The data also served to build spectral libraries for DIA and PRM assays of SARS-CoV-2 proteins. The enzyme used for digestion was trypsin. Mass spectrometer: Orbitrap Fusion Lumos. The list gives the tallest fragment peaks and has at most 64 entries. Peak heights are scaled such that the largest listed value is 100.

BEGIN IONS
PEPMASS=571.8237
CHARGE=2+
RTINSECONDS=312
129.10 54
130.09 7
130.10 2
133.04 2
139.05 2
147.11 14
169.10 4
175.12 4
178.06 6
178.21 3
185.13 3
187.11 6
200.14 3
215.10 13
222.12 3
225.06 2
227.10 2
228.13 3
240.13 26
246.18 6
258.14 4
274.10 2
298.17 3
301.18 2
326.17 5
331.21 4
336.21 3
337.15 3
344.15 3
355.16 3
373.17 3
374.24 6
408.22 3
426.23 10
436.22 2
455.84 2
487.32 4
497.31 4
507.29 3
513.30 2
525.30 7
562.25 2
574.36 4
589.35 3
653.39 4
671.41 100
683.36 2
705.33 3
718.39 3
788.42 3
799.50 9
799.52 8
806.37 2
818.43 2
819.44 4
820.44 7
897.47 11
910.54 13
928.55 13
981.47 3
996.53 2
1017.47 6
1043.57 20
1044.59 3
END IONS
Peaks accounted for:
y1-H2O 129.10
y1-NH3 130.09
y1 147.11
a2 187.11
b2 215.10
int. GAV 228.13
int. EK-H2O 240.13
y2 246.18
int. EK 258.14
int. PSL 298.17
y7^2+ 336.21
b3 344.15
int. DEK 373.17
y4 374.24
int. PSLGA 426.23
y5 487.32
int. PSLGAV 525.30
y6 574.36
y7-H2O 653.39
y7 671.41
y8 799.50
b9 897.47
y9-H2O 910.54
y9 928.55
b10 996.53
y10 1043.57
First choice: VDEKPSLGAVK - high, 99%
Modifications: none
Elemental formula: C50H87N13O17
Matched intensity: 74%